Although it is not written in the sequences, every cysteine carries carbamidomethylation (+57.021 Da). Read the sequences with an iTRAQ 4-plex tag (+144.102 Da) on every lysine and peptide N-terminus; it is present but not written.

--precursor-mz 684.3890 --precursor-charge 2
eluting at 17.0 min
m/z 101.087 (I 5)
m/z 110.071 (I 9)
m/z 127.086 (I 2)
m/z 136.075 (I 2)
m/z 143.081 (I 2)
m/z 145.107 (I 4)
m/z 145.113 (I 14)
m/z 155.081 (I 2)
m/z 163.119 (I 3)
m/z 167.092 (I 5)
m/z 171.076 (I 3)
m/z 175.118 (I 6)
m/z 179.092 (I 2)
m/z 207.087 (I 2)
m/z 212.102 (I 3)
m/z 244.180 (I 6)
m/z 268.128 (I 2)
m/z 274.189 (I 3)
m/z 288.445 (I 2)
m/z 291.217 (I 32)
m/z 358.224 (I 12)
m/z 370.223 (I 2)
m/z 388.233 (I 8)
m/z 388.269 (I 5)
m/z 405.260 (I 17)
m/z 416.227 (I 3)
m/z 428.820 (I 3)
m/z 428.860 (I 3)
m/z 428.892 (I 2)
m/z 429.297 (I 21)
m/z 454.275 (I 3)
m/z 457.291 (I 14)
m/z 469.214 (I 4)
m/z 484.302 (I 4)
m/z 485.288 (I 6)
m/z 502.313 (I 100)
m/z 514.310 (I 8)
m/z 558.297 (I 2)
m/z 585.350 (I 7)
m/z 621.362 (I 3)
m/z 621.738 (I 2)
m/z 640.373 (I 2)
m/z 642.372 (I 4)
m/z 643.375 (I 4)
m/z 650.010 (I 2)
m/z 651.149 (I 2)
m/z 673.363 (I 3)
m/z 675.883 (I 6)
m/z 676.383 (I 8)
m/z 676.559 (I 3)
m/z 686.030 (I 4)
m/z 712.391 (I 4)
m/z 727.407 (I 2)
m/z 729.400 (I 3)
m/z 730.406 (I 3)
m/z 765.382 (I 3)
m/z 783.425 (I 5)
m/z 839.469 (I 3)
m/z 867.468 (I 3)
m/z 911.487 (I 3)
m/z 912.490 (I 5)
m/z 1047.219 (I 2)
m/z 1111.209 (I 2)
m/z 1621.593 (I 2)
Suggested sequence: VNVGAGSHPNK (prob. 0.99)
Modifications: only the fixed ones | Theoretical neutral mass: 1366.7561 Da | Intensity explained: 67% | Backbone bonds with an ion: 10 of 10 | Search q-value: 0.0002 | Protein: Filamin-A (FLNA, P21333) | Residues whose order the peaks leave open: none
Annotated peaks:
m/z 101.087 (I 5) unknown
m/z 110.071 (I 9) H immonium
m/z 127.086 (I 2) unknown
m/z 136.075 (I 2) unknown
m/z 143.081 (I 2) unknown
m/z 145.107 (I 4) unknown
m/z 145.113 (I 14) unknown
m/z 155.081 (I 2) unknown
m/z 163.119 (I 3) unknown
m/z 167.092 (I 5) unknown
m/z 171.076 (I 3) unknown
m/z 175.118 (I 6) unknown
m/z 179.092 (I 2) unknown
m/z 207.087 (I 2) unknown
m/z 212.102 (I 3) internal PN
m/z 244.180 (I 6) b_1+
m/z 268.128 (I 2) unknown
m/z 274.189 (I 3) y_1-NH3+
m/z 288.445 (I 2) unknown
m/z 291.217 (I 32) y_1+
m/z 358.224 (I 12) b_2+
m/z 370.223 (I 2) unknown
m/z 388.233 (I 8) y_2-NH3+
m/z 388.269 (I 5) unknown
m/z 405.260 (I 17) y_2+
m/z 416.227 (I 3) unknown
m/z 428.820 (I 3) unknown
m/z 428.860 (I 3) unknown
m/z 428.892 (I 2) unknown
m/z 429.297 (I 21) a_3+
m/z 454.275 (I 3) unknown
m/z 457.291 (I 14) b_3+
m/z 469.214 (I 4) unknown
m/z 484.302 (I 4) y_3-H2O+
m/z 485.288 (I 6) y_3-NH3+
m/z 502.313 (I 100) y_3+
m/z 514.310 (I 8) b_4+
m/z 558.297 (I 2) unknown
m/z 585.350 (I 7) b_5+
m/z 621.362 (I 3) y_4-H2O+
m/z 621.738 (I 2) unknown
m/z 640.373 (I 2) unknown
m/z 642.372 (I 4) b_6+
m/z 643.375 (I 4) unknown
m/z 650.010 (I 2) unknown
m/z 651.149 (I 2) unknown
m/z 673.363 (I 3) unknown
m/z 675.883 (I 6) precursor-NH3++
m/z 676.383 (I 8) precursor-NH3++ isotope
m/z 676.559 (I 3) unknown
m/z 686.030 (I 4) unknown
m/z 712.391 (I 4) unknown
m/z 727.407 (I 2) unknown
m/z 729.400 (I 3) b_7+
m/z 730.406 (I 3) unknown
m/z 765.382 (I 3) unknown
m/z 783.425 (I 5) y_6+
m/z 839.469 (I 3) unknown
m/z 867.468 (I 3) unknown
m/z 911.487 (I 3) y_8+
m/z 912.490 (I 5) unknown
m/z 1047.219 (I 2) unknown
m/z 1111.209 (I 2) unknown
m/z 1621.593 (I 2) unknown

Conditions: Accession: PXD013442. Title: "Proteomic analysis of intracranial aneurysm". The specimen is from Homo sapiens. Sample conditions: material: brain vessel tissue; groups in itraq mix: control and three intracranial aneurysm subgroups (pooled). The proteins had been digested by trypsin. Instrument used: LTQ Orbitrap. Fragmentation used: HCD.